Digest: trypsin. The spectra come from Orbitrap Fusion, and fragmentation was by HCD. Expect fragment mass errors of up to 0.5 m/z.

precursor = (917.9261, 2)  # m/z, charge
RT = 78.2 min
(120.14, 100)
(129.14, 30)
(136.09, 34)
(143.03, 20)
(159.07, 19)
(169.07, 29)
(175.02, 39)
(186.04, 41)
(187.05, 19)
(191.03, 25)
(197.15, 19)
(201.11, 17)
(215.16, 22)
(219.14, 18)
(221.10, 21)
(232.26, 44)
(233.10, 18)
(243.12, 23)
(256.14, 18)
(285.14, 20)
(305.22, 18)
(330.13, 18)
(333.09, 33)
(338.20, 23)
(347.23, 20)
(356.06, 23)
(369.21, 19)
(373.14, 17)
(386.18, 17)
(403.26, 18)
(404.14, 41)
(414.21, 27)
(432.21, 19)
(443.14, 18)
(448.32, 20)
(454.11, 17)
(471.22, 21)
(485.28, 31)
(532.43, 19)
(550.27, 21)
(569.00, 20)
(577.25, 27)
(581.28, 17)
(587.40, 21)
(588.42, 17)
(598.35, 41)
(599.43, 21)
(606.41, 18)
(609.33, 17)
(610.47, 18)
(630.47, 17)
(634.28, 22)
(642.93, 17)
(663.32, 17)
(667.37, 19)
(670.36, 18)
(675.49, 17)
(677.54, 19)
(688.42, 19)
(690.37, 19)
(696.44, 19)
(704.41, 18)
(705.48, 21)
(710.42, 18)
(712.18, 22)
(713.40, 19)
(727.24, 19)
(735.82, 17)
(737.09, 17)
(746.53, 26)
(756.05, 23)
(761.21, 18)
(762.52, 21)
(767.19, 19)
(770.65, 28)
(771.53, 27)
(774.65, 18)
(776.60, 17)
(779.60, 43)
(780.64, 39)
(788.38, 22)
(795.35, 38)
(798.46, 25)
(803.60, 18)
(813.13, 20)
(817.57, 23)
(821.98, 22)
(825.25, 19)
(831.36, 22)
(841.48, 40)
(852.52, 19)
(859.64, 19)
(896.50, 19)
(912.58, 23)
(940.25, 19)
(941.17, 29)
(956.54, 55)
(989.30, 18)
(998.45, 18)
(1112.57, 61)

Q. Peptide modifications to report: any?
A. None.

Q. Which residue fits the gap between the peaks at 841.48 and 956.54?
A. The gap amounts to 115.06; the matching residue is aspartate (D) at residue mass 115.03.

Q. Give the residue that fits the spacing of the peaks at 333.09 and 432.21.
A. Taking the difference yields 99.12, in agreement with valine (V), residue mass 99.07.

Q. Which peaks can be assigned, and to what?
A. y(1) at 175.02, y(2) at 338.20, y(3) at 485.28, y(4) at 598.35, y(6) at 841.48, y(7) at 956.54, y(9) at 1112.57, b(2) at 219.14, b(4) at 333.09, b(5) at 432.21, y(5)-NH3 at 710.42, b(2)-H2O at 201.11, b(5)-H2O at 414.21, b(6)-H2O at 471.22, b(7)-H2O at 634.28, a(2) at 191.03, F immonium at 120.14, Y immonium at 136.09, y(4) isotope at 599.43

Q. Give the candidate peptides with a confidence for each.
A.
#1 SMGGVGYAGVDNELFYR (prob. 0.99)

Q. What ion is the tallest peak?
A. The ion F immonium gives the peak at m/z 120.14; it corresponds to the immonium ion of phenylalanine.

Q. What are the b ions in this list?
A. b2, b4 and b5.

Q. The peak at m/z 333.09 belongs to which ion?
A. mz=333.09; ion=b(4); description=the first 4 residues (SMGG), charge 1+